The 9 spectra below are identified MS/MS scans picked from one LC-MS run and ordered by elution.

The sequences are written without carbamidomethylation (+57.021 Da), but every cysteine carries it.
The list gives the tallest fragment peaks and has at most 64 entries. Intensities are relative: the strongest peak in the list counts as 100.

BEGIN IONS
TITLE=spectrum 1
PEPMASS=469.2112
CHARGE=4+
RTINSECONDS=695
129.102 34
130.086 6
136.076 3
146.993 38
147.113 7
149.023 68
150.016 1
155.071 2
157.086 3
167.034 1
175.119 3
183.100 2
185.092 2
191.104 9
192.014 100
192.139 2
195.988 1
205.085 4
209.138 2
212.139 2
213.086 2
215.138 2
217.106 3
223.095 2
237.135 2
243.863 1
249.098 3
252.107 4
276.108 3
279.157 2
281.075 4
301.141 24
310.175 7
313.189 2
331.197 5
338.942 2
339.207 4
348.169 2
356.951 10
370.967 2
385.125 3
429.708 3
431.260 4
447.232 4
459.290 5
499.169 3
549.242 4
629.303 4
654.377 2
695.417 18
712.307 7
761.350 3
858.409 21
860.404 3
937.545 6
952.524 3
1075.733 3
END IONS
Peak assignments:
* 129.10 = y1-H2O
* 858.41 = y7
* 147.11 = y1
* 310.18 = y2
* 130.09 = y1-NH3
* 629.30 = y5-NH3
* 447.23 = y3
* 136.08 = immonium Y
* 429.71 = y7 2+
* 385.13 = b3
* 761.35 = y6
* 499.17 = b4
Sequences that fit:
1) SCHNSSQSKPDQAHYK: 90%
Modified residues: only the fixed ones | Precursor mass error: -0.9 ppm | Protein match: T-complex protein 1 subunit alpha (A0A3Q0KCS6) | Residues: 466-481

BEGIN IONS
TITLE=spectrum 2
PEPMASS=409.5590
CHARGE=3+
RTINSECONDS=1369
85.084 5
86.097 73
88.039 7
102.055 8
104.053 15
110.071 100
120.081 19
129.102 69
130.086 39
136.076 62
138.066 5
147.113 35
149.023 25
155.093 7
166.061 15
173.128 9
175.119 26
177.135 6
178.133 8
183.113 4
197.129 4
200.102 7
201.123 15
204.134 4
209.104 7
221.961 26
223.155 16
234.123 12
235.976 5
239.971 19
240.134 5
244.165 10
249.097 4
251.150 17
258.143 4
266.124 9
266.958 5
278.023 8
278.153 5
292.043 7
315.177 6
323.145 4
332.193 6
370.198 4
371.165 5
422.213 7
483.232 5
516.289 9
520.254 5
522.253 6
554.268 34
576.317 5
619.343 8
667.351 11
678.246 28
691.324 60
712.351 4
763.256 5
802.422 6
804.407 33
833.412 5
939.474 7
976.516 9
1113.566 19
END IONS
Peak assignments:
* 110.07 = immonium H
* 86.10 = immonium L/I
* 129.10 = y1-H2O
* 136.08 = immonium Y
* 130.09 = y1-NH3
* 147.11 = y1
* 804.41 = b7
* 1113.57 = y9
* 251.15 = b2
* 223.16 = a2
* 976.52 = y8
* 88.04 = immonium D
* 483.23 = internal NRPD
* 323.15 = internal HAN
Sequences that fit:
1) LHANRPDLYK: 90%
Modified residues: none | Precursor mass error: -1.3 ppm | Protein match: Mannose-6-phosphate isomerase (A0A3Q0KIY2) | Residues: 111-120

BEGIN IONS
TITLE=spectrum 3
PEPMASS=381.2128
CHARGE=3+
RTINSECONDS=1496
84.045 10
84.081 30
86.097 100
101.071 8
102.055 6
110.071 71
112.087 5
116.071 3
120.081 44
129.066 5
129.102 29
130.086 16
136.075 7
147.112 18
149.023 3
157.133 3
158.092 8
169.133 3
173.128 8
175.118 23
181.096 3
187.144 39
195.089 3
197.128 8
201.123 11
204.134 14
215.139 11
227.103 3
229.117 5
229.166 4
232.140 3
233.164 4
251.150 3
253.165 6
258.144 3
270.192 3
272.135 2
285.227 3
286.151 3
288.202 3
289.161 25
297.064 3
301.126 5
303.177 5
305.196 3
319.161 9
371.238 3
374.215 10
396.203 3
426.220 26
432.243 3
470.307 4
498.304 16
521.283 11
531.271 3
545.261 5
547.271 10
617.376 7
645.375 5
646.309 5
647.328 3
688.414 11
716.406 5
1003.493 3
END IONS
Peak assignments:
* 86.10 = immonium L/I
* 110.07 = immonium H
* 120.08 = immonium F
* 426.22 = y4
* 289.16 = y3
* 175.12 = y1
* 498.30 = b4
* 201.12 = internal VE-CO
* 688.41 = a6
* 84.05 = immonium E-H2O
* 158.09 = y1-NH3
* 617.38 = a5
* 253.17 = b2-NH3
* 102.06 = immonium E
* 645.38 = b5
* 229.12 = internal VE
* 112.09 = immonium R-NH3
* 716.41 = b6
* 470.31 = a4
* 232.14 = y2
* 270.19 = b2
* 195.09 = internal HG
* 272.14 = y3-NH3
Sequences that fit:
1) IRVEFAHGGR: 99%
Modified residues: none | Precursor mass error: +1.2 ppm

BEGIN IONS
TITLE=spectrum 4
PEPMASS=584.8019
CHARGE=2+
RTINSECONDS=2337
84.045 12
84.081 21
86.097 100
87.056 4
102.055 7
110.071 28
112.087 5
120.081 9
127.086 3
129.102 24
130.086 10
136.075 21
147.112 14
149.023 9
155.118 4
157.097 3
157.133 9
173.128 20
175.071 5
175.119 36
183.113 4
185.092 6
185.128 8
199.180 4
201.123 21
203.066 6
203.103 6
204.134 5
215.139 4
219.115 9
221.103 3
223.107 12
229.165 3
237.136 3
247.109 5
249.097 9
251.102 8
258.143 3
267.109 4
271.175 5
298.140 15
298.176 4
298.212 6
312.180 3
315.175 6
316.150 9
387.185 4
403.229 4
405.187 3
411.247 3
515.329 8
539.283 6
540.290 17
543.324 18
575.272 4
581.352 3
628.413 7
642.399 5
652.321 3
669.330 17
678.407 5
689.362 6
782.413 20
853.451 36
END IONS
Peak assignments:
* 86.10 = immonium L/I
* 175.12 = y1
* 853.45 = y7
* 110.07 = immonium H
* 201.12 = internal SI
* 173.13 = internal SI-CO
* 782.41 = y6
* 669.33 = y5
* 540.29 = y4
* 298.14 = b3-H2O
* 84.05 = immonium E-H2O
* 249.10 = internal EH-H2O
* 316.15 = b3
* 157.13 = internal IA-CO
* 185.13 = internal IA
* 102.06 = immonium E
* 298.21 = internal IAI
* 203.07 = b2
* 175.07 = a2
* 112.09 = immonium R-NH3
* 267.11 = internal EH
* 403.23 = y3
* 183.11 = internal SI-H2O
* 387.19 = b4
* 237.14 = internal HV
Sequences that fit:
1) DSIAIEHVER: 99%
Modified residues: none | Precursor mass error: +0.7 ppm | Protein match: long-chain-fatty-acid--CoA ligase (A0A3Q0KJU6) | Residues: 681-690

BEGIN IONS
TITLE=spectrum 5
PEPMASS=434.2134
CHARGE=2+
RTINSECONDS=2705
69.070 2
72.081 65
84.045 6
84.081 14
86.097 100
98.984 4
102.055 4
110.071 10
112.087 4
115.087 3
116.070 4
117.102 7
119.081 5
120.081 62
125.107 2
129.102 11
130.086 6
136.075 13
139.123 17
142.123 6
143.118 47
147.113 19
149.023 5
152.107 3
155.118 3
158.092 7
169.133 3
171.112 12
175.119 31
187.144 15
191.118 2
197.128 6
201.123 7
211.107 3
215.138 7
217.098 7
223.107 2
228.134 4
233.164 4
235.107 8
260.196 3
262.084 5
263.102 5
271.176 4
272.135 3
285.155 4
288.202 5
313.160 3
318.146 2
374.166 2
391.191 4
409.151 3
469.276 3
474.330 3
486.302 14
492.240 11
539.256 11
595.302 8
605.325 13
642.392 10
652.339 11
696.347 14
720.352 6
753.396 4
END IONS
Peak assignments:
* 86.10 = immonium L/I
* 120.08 = immonium F
* 175.12 = y1
* 605.33 = y5
* 492.24 = y4
* 235.11 = a2
* 158.09 = y1-NH3
* 720.35 = y6
* 84.05 = immonium E-H2O
* 263.10 = b2
* 102.06 = immonium E
* 112.09 = immonium R-NH3
* 391.19 = y3
* 374.17 = y3-NH3
Sequences that fit:
1) FDLTSER: 99%
Modified residues: none | Precursor mass error: -1.3 ppm | Protein match: Putative rab (A0A3Q0KN12) | Residues: 146-152

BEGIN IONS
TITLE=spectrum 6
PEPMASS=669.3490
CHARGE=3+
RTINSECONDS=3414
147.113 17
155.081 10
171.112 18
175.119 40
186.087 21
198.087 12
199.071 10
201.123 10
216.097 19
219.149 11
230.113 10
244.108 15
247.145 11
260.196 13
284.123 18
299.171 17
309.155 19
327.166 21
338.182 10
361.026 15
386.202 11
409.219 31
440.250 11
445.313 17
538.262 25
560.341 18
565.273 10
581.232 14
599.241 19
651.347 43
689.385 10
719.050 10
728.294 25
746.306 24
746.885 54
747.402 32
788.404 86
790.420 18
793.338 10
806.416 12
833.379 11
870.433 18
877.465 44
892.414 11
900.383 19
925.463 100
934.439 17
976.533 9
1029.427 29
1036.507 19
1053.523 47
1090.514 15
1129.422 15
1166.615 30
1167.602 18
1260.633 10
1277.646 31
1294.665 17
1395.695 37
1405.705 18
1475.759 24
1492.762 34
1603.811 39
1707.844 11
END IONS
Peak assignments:
* 925.46 = y7
* 788.40 = y6
* 746.89 = y12 2+
* 1053.52 = y8
* 651.35 = y5
* 175.12 = y1
* 1492.76 = y12
* 409.22 = y3
* 1277.65 = y10-NH3
* 1166.62 = y9
* 538.26 = y4
* 327.17 = internal QPT
* 186.09 = internal GQ
* 216.10 = internal QS
* 309.16 = internal QPT-H2O
* 171.11 = b2
* 299.17 = b3
* 1294.67 = y10
* 198.09 = internal QS-H2O
* 440.25 = internal PTQL
* 1707.84 = y14
* 386.20 = b4
* 230.11 = internal TQ
* 338.18 = y2
Sequences that fit:
1) LGQSQPTQLQHHLEAYR: 90%
Modified residues: none | Precursor mass error: +6.1 ppm

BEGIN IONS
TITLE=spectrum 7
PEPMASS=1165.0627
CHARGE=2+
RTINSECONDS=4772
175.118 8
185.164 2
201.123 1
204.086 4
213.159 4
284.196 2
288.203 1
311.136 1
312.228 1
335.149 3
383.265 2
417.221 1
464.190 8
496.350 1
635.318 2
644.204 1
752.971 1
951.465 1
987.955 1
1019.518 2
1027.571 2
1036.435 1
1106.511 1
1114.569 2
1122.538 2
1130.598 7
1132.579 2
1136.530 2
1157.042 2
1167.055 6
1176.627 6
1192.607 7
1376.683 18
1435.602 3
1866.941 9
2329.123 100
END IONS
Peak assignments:
* 2329.12 = precursor
* 464.19 = y3
* 175.12 = y1
* 213.16 = b2
* 335.15 = y2
* 383.27 = b4
* 185.16 = a2
* 312.23 = b3
* 496.35 = b5
Sequences that fit:
1) VLVALVQGDRDENQNVDECR: 90%
Modified residues: only the fixed ones | Precursor mass error: -0.8 ppm | Protein match: Annexin (G4VI63) | Residues: 321-340

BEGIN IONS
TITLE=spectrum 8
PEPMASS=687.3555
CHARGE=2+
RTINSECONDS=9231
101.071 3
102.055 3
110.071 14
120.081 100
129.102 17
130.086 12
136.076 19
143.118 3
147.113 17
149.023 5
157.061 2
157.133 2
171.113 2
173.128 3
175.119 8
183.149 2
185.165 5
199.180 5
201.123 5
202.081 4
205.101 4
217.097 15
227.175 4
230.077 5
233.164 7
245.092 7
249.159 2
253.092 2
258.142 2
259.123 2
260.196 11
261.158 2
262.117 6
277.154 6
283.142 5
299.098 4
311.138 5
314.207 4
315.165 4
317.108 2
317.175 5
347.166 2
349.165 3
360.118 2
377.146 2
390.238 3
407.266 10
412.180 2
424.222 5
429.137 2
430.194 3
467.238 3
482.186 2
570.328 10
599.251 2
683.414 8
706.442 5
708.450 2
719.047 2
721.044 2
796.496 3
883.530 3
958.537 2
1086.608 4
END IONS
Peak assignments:
* 120.08 = immonium F
* 136.08 = immonium Y
* 147.11 = y1
* 129.10 = y1-H2O
* 130.09 = y1-NH3
* 260.20 = y2
* 570.33 = y4
* 407.27 = y3
* 683.41 = y5
* 233.16 = internal FI-CO
* 245.09 = b2-NH3
* 262.12 = b2
* 277.15 = internal LY
* 283.14 = internal YF-CO
* 311.14 = internal YF
* 230.08 = internal ND
* 201.12 = internal SL
* 424.22 = internal LYF
* 199.18 = internal LL-CO
* 227.18 = internal LL
* 202.08 = internal NS
* 315.17 = internal NSL
* 314.21 = internal SLL
* 299.10 = internal DNS-H2O
* 883.53 = y7
* 173.13 = internal SL-CO
* 390.24 = y3-NH3
* 430.19 = internal DNSL
* 796.50 = y6
* 261.16 = internal FI
* 317.11 = internal DNS
* 249.16 = internal LY-CO
* 360.12 = b3-NH3
* 377.15 = b3
Sequences that fit:
1) FNDNSLLYFIK: 99%
Modified residues: none | Precursor mass error: -4.6 ppm | Protein match: Carboxypeptidase (A0A3Q0KTE8) | Residues: 209-219

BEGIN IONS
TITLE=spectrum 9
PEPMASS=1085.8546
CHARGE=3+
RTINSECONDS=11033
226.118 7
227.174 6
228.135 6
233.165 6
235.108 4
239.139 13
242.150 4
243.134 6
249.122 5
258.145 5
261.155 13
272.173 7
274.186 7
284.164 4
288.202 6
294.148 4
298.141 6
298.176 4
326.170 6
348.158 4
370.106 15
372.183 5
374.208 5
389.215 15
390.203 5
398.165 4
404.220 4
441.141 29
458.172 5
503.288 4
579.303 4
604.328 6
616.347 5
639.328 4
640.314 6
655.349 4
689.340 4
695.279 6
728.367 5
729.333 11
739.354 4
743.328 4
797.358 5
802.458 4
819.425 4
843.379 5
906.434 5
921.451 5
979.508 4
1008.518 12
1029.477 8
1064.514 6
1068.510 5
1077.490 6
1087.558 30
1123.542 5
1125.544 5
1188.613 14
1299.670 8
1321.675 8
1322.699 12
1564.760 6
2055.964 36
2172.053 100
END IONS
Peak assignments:
* 261.16 = y2
* 1008.52 = y9
* 729.33 = b6
* 604.33 = y5
* 843.38 = b7
* 372.18 = y3-H2O
* 390.20 = y3
* 235.11 = b4-H2O 2+
* 503.29 = y4
Sequences that fit:
1) DNKEEINPFANDDFGDISIITTTTTIENK: 90%
Modified residues: none | Precursor mass error: -1.4 ppm

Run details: Species of origin: Schistosoma mansoni. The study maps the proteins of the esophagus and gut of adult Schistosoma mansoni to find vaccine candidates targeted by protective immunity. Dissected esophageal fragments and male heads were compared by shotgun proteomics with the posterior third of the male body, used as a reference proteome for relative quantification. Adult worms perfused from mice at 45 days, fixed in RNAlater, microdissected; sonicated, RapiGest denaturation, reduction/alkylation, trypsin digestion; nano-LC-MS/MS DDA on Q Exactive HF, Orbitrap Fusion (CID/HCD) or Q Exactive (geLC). Recorded for this sample: material: male posterior third (back end); time: adult, 45 days after mouse infection; sex: male. The digesting enzyme was trypsin.